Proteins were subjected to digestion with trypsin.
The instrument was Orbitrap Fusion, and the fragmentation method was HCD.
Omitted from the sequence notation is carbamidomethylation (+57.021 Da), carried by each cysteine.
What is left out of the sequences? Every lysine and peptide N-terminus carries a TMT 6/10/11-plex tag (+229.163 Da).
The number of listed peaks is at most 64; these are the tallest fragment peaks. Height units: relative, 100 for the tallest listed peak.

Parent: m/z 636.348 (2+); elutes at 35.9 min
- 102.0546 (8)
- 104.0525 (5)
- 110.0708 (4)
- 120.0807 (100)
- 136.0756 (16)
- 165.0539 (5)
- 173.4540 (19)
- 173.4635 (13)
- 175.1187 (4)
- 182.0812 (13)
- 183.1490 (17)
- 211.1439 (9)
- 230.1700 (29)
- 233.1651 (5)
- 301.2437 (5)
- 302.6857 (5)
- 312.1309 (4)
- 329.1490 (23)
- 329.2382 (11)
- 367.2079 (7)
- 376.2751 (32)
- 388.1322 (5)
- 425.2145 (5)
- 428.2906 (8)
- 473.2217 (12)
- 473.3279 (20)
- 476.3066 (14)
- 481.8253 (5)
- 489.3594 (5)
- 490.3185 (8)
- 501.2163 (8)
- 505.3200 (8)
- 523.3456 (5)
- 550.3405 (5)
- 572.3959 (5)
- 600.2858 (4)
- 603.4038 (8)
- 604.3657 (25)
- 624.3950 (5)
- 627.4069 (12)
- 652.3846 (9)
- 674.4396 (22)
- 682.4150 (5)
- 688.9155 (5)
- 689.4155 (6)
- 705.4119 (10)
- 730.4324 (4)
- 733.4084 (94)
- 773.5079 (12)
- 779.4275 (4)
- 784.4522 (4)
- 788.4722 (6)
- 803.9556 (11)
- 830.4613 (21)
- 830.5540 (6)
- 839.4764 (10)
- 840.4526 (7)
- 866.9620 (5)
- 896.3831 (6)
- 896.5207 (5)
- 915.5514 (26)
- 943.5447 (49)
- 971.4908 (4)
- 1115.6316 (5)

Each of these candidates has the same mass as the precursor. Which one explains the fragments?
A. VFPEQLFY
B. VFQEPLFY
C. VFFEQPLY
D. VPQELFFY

Choice B, VFQEPLFY. Matched b and y fragment ions: 6 for A, 8 for B, 3 for C and 4 for D.

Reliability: 99%
Labelled peaks: 102.0546 (immonium E), 120.0807 (immonium F), 136.0756 (immonium Y), 182.0812 (y1), 183.1490 (int. PL-CO), 211.1439 (int. PL), 230.1700 (whole tag), 301.2437 (a1), 329.1490 (y2), 329.2382 (b1), 476.3066 (b2), 604.3657 (b3), 705.4119 (a4), 733.4084 (b4), 830.4613 (b5), 915.5514 (a6), 943.5447 (b6)